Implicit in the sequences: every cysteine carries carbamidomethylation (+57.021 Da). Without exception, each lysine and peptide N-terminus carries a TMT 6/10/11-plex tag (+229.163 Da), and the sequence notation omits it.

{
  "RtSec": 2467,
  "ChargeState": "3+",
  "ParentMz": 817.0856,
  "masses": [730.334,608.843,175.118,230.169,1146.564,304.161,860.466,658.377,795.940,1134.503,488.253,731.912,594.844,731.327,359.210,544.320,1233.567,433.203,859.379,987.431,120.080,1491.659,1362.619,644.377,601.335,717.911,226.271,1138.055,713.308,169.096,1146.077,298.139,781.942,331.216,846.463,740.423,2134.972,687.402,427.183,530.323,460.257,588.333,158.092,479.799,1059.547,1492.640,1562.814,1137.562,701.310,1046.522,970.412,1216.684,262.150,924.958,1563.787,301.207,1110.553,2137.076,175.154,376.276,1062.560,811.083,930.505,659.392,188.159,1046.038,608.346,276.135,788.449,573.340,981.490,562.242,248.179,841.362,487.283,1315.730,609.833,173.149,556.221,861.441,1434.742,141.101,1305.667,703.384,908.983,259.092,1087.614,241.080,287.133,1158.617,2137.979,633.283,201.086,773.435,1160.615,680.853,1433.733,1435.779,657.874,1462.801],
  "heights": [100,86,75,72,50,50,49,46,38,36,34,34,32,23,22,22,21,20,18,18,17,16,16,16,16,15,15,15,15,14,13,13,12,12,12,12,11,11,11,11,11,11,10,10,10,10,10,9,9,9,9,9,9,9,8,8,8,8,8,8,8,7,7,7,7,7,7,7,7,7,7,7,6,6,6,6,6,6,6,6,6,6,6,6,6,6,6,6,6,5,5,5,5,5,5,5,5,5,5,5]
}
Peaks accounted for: 175.12 = y1 +R, 304.16 = y2 +E, 433.20 = y3 +E, 562.24 = y4 +E, 633.28 = y5 +A, 730.33 = y6 +P, 859.38 = y7 +E, 987.43 = y8 +Q, 1134.50 = y9 +F, 1233.57 = y10 +V, 1362.62 = y11 +E, 1491.66 = y12 +E, 924.96 = y13^2+ +K, 981.49 = y14^2+ +I, 1046.04 = y15^2+ +E, 359.21 = b1 +E, 488.25 = b2 +E, 601.34 = b3 +I, 479.80 = b4^2+ +K, 544.32 = b5^2+ +E, 1216.68 = b6 +E, 608.84 = b6^2+, 1315.73 = b7 +V, 658.38 = b7^2+, 1462.80 = b8 +F, 731.91 = b8^2+, 795.94 = b9^2+ +Q, 860.47 = b10^2+ +E, 908.98 = b11^2+ +P, 1138.06 = b15^2+, 158.09 = y1-NH3, 287.13 = y2-NH3, 713.31 = y6-NH3, 841.36 = y7-H2O, 970.41 = y8-NH3, 331.22 = a1, 460.26 = a2, 573.34 = a3, 811.08 = prec-H2O^3+, 141.10 = internal PA-CO, 169.10 = internal PA, 201.09 = internal AE, 241.08 = internal EE-H2O, 259.09 = internal EE, 276.14 = internal FQ, 298.14 = internal EPA, 427.18 = internal EPAE, 556.22 = internal PAEEE, 120.08 = Imm-F, 230.17 = whole tag
Interpretation: EEIKEEVFQEPAEEER (99%)
Chemical formula: C101[13C]8H171N23[15N]2O38
Monoisotopic mass: 2448.2426 Da
Precursor mass error: -3.1 ppm
Bond coverage: 15 of 15
Protein match: RNA-binding protein 27 (RBM27, Q9P2N5)
Protein's organism: Homo sapiens
Precursor neutral mass: 2448.235 Da
Stretches of unproven order: none

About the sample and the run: The sample was obtained from Homo sapiens. Sample conditions: strain: SaOS-2; material: osteosarcoma cells; tmt mix: MST4 overexpression and empty vector control, three replicates each. The proteins were cleaved with trypsin. Setup: Orbitrap Fusion, HCD.